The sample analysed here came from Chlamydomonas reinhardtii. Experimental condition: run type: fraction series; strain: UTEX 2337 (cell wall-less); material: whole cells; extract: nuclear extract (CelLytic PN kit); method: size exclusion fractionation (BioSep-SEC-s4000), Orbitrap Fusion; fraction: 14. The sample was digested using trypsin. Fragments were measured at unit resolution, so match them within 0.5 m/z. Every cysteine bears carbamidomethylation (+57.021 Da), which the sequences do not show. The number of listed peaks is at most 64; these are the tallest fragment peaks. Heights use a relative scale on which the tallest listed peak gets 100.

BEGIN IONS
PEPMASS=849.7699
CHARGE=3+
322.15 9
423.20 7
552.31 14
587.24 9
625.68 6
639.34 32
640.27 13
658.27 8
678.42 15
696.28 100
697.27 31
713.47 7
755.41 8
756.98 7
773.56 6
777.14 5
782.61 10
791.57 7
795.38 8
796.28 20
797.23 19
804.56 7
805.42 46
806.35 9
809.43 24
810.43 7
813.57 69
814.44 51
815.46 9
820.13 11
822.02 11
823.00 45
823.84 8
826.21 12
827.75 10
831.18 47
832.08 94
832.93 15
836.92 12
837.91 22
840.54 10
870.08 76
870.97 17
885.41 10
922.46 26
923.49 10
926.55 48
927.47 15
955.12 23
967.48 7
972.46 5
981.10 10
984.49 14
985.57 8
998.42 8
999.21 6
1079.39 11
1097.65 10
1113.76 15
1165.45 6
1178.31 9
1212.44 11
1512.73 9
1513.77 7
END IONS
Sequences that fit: {"AEATDVANLVLDGADGILLGSETFR": 0.99}
Chemical formula: C110H179N29O40 | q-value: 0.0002 | Taxon: Chlamydomonas reinhardtii | Neutral mass: 2546.288 Da | Residues the ladder does not order: A1-V6, N8-L9, D12-G16, F24-R25
Annotation: 322.15 = y2, 423.20 = y3, 552.31 = y4, 587.24 = b6, 639.34 = y5, 658.27 = b7, 696.28 = y6, 697.27 = y6 M+1, 755.41 = b8-NH3, 756.98 = b16^2, 773.56 = y15-H2O^2, 782.61 = y15^2, 804.56 = b17-H2O^2, 809.43 = y7, 810.43 = y7 M+1, 813.57 = b17^2, 823.00 = y16-H2O^2, 832.08 = y16^2, 870.08 = b18^2, 885.41 = b9, 922.46 = y8, 923.49 = y8 M+1, 926.55 = b19^2, 955.12 = b20^2, 967.48 = b10-NH3, 981.10 = y19^2, 984.49 = b10, 985.57 = b10 M+1, 998.42 = b21^2, 1097.65 = b11, 1113.76 = b23^2, 1178.31 = b24-H2O^2, 1512.73 = b16, 1513.77 = b16 M+1